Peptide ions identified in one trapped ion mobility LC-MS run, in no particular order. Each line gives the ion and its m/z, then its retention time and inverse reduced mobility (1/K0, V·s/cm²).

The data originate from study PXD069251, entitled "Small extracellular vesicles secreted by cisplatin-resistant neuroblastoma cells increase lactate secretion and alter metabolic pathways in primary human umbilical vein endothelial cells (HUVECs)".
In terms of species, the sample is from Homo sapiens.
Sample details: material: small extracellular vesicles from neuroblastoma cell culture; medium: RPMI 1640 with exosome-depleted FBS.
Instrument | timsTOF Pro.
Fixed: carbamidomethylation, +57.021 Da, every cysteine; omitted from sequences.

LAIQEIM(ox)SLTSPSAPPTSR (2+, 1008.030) RT 38.9 min; 1/K0 = 1.162
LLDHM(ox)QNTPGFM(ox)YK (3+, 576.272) RT 21.4 min; 1/K0 = 0.756
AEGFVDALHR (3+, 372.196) RT 21.6 min; 1/K0 = 0.721
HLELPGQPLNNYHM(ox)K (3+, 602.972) RT 21.9 min; 1/K0 = 0.898
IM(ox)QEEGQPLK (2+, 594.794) RT 11.9 min; 1/K0 = 0.889
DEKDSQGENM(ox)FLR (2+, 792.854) RT 17.4 min; 1/K0 = 1.005
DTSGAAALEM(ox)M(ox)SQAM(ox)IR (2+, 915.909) RT 24.9 min; 1/K0 = 1.086
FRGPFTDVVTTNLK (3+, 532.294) RT 33.9 min; 1/K0 = 0.798
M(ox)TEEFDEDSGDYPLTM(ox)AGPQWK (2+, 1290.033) RT 37.0 min; 1/K0 = 1.245
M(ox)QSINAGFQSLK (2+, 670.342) RT 25.2 min; 1/K0 = 0.950
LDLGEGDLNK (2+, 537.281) RT 24.0 min; 1/K0 = 0.855
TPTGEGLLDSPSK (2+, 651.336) RT 21.5 min; 1/K0 = 0.935
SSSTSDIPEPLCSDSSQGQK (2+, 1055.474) RT 24.3 min; 1/K0 = 1.130
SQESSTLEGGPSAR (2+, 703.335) RT 12.1 min; 1/K0 = 0.949
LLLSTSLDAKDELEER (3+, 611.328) RT 33.7 min; 1/K0 = 0.890
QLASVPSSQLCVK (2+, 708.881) RT 25.8 min; 1/K0 = 0.981
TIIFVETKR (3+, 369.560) RT 21.0 min; 1/K0 = 0.730
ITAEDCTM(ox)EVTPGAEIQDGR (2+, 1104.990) RT 24.6 min; 1/K0 = 1.153
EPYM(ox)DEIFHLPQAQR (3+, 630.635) RT 33.7 min; 1/K0 = 0.841
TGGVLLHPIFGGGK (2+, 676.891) RT 31.5 min; 1/K0 = 0.988
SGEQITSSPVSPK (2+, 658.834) RT 16.3 min; 1/K0 = 0.939